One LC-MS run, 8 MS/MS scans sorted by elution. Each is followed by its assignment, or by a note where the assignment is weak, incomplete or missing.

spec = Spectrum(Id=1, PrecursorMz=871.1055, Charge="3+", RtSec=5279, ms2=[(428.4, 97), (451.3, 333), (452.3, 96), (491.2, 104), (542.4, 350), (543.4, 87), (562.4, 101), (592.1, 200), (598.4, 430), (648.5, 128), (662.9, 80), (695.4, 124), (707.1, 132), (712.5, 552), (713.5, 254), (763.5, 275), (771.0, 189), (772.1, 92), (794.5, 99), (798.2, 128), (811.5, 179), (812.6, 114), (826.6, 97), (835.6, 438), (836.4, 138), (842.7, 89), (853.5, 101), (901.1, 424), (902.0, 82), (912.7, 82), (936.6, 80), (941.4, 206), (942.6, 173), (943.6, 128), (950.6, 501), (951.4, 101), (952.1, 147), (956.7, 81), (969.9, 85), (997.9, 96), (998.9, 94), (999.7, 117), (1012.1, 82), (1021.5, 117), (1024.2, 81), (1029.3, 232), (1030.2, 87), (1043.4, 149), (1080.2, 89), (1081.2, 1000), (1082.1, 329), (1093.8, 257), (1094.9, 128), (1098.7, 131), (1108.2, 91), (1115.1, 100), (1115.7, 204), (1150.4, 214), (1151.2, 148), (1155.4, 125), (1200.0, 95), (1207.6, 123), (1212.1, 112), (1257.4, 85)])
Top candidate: [TMTpro]-WASEN[Deamidated]GASVEGFEMVNFK[TMTpro], probability 0.90
Formula: C105[13C]14H177N23[15N]4O36S | Error: +1.0 ppm | Bonds covered: 10 of 17 | Protein's organism: Homo sapiens | Residues the ladder does not order: S3-A7, S8-V9, E10-F12
Assigned peaks: 451.3 is y1, 452.3 is y1 M+1, 491.2 is b1, 562.4 is b2, 598.4 is y2, 712.5 is y3, 713.5 is y3 M+1, 771.0 is b12++, 794.5 is y4-NH3, 811.5 is y4, 812.6 is y4 M+1, 835.6 is b13++, 901.1 is b14++, 950.6 is b15++ or b6, 1021.5 is b7, 1081.2 is b17++, 1207.6 is b9

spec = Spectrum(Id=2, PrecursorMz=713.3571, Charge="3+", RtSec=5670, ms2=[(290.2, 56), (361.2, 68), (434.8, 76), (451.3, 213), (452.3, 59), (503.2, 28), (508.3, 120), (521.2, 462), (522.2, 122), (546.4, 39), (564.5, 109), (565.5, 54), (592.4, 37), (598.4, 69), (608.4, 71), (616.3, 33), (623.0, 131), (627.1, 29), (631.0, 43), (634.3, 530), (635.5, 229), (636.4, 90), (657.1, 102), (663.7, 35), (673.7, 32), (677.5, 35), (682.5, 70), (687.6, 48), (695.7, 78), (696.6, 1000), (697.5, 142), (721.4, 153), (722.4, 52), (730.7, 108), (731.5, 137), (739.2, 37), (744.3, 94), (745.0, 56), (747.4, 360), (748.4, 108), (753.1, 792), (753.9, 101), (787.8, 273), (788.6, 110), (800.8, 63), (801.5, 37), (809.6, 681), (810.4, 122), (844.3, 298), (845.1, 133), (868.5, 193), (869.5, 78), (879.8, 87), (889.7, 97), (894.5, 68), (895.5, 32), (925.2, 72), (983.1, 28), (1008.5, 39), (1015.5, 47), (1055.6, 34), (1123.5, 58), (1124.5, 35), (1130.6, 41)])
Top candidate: [TMTpro]-TSDIFFDNFIIC[Carbamidomethyl]ADR, probability 0.99
Formula: C90[13C]7H145N21[15N]2O29S | Error: +0.9 ppm | Bonds covered: 11 of 14 | Protein's organism: Homo sapiens | Residues the ladder does not order: T1-D3, D14-R15
Assigned peaks: 290.2 is y2, 361.2 is y3, 503.2 is y4-H2O, 508.3 is b6++, 521.2 is y4, 522.2 is y4 M+1, 608.4 is b3, 616.3 is y5-H2O, 623.0 is b8++, 634.3 is y5, 635.5 is y5 M+1, 696.6 is b9++, 721.4 is b4, 722.4 is b4 M+1, 747.4 is y6, 748.4 is y6 M+1, 753.1 is b10++, 809.6 is b11++, 868.5 is b5, 869.5 is b5 M+1, 889.7 is b12++, 894.5 is y7, 895.5 is y7 M+1, 1008.5 is y8, 1015.5 is b6, 1123.5 is y9, 1124.5 is y9 M+1, 1130.6 is b7

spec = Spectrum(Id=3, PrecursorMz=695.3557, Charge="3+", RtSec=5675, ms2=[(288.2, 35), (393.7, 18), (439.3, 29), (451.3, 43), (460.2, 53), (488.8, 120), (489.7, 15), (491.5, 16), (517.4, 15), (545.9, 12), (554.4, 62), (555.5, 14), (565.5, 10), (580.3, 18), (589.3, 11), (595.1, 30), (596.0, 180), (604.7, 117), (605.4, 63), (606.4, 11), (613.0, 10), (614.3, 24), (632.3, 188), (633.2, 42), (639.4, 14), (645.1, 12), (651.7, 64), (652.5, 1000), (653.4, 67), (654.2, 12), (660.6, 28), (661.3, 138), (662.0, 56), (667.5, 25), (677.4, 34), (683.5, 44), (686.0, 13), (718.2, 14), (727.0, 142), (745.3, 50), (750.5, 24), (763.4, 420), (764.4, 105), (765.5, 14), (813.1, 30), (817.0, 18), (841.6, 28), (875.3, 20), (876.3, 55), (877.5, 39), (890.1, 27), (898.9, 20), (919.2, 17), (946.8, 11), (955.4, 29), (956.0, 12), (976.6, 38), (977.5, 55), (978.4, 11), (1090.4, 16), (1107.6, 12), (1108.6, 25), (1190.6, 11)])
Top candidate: [TMTpro]-ADLC[Carbamidomethyl]LVMTIMN[Deamidated]GGDIR, probability 0.98
Formula: C81[13C]7H151N21[15N]2O28S3 | Error: +0.8 ppm | Bonds covered: 9 of 15 | Protein's organism: Homo sapiens | Residues the ladder does not order: A1-L5, N11-G12, I15-R16
Assigned peaks: 288.2 is y2, 460.2 is y4, 488.8 is b6++, 596.0 is b8-H2O++ or y11-NH3++, 604.7 is y11++ or b8++, 614.3 is y6-H2O, 632.3 is y6, 633.2 is y6 M+1, 652.5 is b9-H2O++, 661.3 is b9++ or y12++, 727.0 is b10++, 745.3 is y7-H2O, 763.4 is y7, 813.1 is b12++, 841.6 is b13++, 876.3 is y8, 877.5 is b5, 890.1 is b14-H2O++, 898.9 is b14++, 976.6 is b6, 977.5 is y9, 978.4 is y9 M+1, 1108.6 is y10

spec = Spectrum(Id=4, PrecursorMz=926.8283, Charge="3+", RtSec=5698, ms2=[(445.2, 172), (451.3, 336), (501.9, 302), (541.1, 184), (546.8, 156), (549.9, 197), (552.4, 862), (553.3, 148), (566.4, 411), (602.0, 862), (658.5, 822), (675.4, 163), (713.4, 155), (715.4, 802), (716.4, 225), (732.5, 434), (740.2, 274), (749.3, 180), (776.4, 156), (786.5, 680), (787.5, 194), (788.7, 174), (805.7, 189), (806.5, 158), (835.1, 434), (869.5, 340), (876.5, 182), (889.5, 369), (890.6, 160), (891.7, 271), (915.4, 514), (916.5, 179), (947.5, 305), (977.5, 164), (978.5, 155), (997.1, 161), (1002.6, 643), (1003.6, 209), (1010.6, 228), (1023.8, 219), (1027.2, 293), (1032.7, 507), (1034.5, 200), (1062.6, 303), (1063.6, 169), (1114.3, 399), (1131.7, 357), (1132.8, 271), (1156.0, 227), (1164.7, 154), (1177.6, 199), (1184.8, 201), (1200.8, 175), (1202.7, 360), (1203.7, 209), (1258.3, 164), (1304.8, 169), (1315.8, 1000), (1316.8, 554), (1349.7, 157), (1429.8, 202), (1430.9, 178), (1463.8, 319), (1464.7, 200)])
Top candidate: [TMTpro]-ITEQLIEAINN[Deamidated]GDFEAYTK[TMTpro], probability 0.90; alternatively [TMTpro]-ITEQLIEAIN[Deamidated]NGDFEAYTK[TMTpro], probability 0.05
Localization is not certain.
Formula: C112[13C]14H198N24[15N]4O41 | Error: +0.4 ppm | Bonds covered: 14 of 18 | Protein's organism: Homo sapiens | Residues the ladder does not order: I1-Q4, N11-G12
Assigned peaks, taking the likeliest candidate: 451.3 is y1, 552.4 is y2, 553.3 is y2 M+1, 658.5 is b9++, 675.4 is y9++, 715.4 is y3, 716.4 is y3 M+1, 732.5 is y10++, 776.4 is b4, 786.5 is y4, 787.5 is y4 M+1, 889.5 is b5, 890.6 is b5 M+1, 915.4 is y5, 916.5 is y5 M+1, 997.1 is b15++, 1002.6 is b6, 1003.6 is b6 M+1, 1032.7 is b16++, 1062.6 is y6, 1063.6 is y6 M+1, 1114.3 is b17++, 1131.7 is b7, 1132.8 is b7 M+1, 1164.7 is b18++, 1177.6 is y7, 1202.7 is b8, 1203.7 is b8 M+1, 1315.8 is b9, 1316.8 is b9 M+1, 1349.7 is y9, 1429.8 is b10, 1430.9 is b10 M+1, 1463.8 is y10, 1464.7 is y10 M+1

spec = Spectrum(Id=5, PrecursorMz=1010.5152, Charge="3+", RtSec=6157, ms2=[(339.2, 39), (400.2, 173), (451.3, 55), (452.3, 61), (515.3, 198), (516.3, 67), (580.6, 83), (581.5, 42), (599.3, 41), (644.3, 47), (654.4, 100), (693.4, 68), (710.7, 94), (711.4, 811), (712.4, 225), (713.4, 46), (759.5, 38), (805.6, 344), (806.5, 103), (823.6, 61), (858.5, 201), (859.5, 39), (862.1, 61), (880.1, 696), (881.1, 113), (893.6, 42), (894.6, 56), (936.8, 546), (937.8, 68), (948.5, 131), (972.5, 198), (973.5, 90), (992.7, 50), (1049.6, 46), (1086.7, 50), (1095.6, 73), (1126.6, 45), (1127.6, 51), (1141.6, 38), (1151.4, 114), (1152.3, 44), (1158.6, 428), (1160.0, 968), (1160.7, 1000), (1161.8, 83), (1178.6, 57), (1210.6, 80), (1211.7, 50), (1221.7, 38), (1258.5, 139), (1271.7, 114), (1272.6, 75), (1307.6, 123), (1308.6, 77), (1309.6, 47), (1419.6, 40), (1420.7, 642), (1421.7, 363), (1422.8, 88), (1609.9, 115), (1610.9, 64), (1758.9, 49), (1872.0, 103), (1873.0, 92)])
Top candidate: [TMTpro]-MYSYVTEELPQLIN[Deamidated]ANFPVDPQR, probability 0.60; alternatively [TMTpro]-MYSYVTEELPQLINAN[Deamidated]FPVDPQR, probability 0.35
Localization is not certain.
Protein's organism: Homo sapiens
Assigned peaks, taking the likeliest candidate: 400.2 is y3, 515.3 is y4, 516.3 is y4 M+1, 599.3 is b2, 654.4 is b8++, 711.4 is y6, 712.4 is y6 M+1, 805.6 is y14++, 823.6 is b11++, 858.5 is y7, 859.5 is y7 M+1, 862.1 is y15++, 880.1 is b12++, 936.8 is b13++, 948.5 is b5, 972.5 is y8, 973.5 is y8 M+1, 1049.6 is b6, 1086.7 is b16++, 1141.6 is y10-NH3, 1158.6 is y10, 1160.0 is b17++, 1178.6 is b7, 1258.5 is b19++, 1271.7 is y11, 1272.6 is y11 M+1, 1307.6 is b8, 1308.6 is b8 M+1, 1420.7 is b9, 1421.7 is b9 M+1, 1609.9 is y14, 1610.9 is y14 M+1, 1758.9 is b12, 1872.0 is b13, 1873.0 is b13 M+1

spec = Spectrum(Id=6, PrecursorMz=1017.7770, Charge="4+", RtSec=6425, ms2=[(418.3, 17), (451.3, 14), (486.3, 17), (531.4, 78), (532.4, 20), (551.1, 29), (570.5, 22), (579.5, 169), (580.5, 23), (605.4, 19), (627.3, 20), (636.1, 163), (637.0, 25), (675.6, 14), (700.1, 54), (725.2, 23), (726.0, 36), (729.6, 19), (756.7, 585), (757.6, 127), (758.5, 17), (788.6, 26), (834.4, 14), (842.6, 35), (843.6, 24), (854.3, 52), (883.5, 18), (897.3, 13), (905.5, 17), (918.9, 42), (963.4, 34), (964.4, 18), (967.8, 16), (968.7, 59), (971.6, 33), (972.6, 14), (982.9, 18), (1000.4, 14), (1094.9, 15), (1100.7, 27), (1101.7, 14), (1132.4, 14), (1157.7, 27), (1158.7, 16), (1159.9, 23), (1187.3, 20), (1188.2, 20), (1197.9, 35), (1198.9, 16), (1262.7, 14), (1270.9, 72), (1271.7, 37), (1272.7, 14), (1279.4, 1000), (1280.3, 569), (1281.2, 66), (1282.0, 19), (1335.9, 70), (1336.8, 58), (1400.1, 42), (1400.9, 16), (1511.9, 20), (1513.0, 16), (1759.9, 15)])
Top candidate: [TMTpro]-IIPTLEEGLQLPSPTATSQLPLESDAVEC[Carbamidomethyl]LNYQH, probability 0.90
Formula: C173[13C]7H288N42[15N]2O60S | Error: +1.4 ppm | Bonds covered: 11 of 33 | Protein's organism: Homo sapiens | Residues the ladder does not order: I1-I2, P3-T4, P12-L20, P21-V27, E28-H34
Assigned peaks: 531.4 is b2, 532.4 is b2 M+1, 579.5 is b8++, 636.1 is b9++, 729.6 is b4, 756.7 is b11++, 842.6 is b5, 843.6 is b5 M+1, 963.4 is y7, 964.4 is y7 M+1, 971.6 is b6, 972.6 is b6 M+1, 1100.7 is b7, 1101.7 is b7 M+1, 1157.7 is b8, 1158.7 is b8 M+1, 1197.9 is b20++, 1270.9 is b9, 1271.7 is b9 M+1, 1279.4 is y23++, 1335.9 is y24++

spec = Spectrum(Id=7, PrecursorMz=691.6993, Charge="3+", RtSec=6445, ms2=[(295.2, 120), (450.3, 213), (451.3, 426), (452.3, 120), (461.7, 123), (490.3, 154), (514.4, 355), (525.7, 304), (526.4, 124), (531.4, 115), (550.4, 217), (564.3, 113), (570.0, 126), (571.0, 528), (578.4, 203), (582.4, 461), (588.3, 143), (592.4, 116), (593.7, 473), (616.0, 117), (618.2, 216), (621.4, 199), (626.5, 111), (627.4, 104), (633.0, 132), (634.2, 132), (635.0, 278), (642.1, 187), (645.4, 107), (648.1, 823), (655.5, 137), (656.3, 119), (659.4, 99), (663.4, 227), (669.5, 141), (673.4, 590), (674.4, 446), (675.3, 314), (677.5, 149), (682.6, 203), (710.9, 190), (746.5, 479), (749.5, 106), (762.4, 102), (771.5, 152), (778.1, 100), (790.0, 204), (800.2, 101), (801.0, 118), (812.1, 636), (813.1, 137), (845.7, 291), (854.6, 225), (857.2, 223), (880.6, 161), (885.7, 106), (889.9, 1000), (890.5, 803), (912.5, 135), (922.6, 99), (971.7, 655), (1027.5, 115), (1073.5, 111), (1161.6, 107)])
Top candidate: [TMTpro]-FQSAAIGALQEASEAYL, probability 0.90
Formula: C87[13C]7H146N20[15N]2O30 | Error: +0.5 ppm | Bonds covered: 8 of 16 | Residues the ladder does not order: F1-I6, G7-A8, L9-E11
Assigned peaks: 295.2 is y2, 525.7 is b8++, 564.3 is y5-H2O, 582.4 is y5 or b9++, 710.9 is b11++, 746.5 is b12++, 790.0 is b13++, 845.7 is b14-H2O++, 854.6 is b14++, 889.9 is b15++, 922.6 is b6, 971.7 is b16++

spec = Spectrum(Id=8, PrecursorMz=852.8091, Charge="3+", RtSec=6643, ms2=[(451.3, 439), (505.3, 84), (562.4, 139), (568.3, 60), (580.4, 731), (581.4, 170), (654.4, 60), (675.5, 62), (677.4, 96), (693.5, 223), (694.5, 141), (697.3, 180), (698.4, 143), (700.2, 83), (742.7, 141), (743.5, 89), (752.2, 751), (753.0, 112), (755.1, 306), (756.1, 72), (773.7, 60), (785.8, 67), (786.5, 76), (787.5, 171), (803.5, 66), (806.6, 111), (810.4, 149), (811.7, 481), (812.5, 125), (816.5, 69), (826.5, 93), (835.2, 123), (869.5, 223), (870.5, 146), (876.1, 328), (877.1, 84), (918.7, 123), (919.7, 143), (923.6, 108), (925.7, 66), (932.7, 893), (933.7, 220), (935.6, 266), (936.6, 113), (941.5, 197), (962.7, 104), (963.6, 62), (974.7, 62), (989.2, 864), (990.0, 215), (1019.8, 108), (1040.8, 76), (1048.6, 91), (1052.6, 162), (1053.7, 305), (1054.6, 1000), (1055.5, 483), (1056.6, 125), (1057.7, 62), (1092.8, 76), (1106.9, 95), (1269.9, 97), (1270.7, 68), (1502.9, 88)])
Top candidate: [TMTpro]-AFMTADLPN[Deamidated]ELIELLEK[TMTpro], probability 0.95
Formula: C104[13C]14H192N20[15N]4O35S | Error: +0.0 ppm | Bonds covered: 10 of 16 | Residues the ladder does not order: A1-M3, T4-A5, P8-L11
Assigned peaks: 451.3 is y1, 505.3 is b2-H2O, 562.4 is y2-H2O, 580.4 is y2, 581.4 is y2 M+1, 654.4 is b3, 675.5 is y3-H2O, 693.5 is y3, 752.2 is y10++, 755.1 is b11++, 806.6 is y4, 811.7 is b12++, 826.5 is b5, 876.1 is b13++, 923.6 is b14-H2O++, 932.7 is b14++, 935.6 is y5, 936.6 is y5 M+1, 941.5 is b6, 989.2 is b15++, 1048.6 is y6, 1053.7 is b16++, 1054.6 is b7, 1055.5 is b7 M+1, 1502.9 is y10

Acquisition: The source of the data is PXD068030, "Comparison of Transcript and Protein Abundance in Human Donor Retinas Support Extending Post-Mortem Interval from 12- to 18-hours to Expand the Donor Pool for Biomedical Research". The sample was sourced from Homo sapiens. The digesting enzyme was trypsin. How were the spectra acquired? On Orbitrap Eclipse, using CID. The fragment scans are low resolution (about ±0.5 m/z).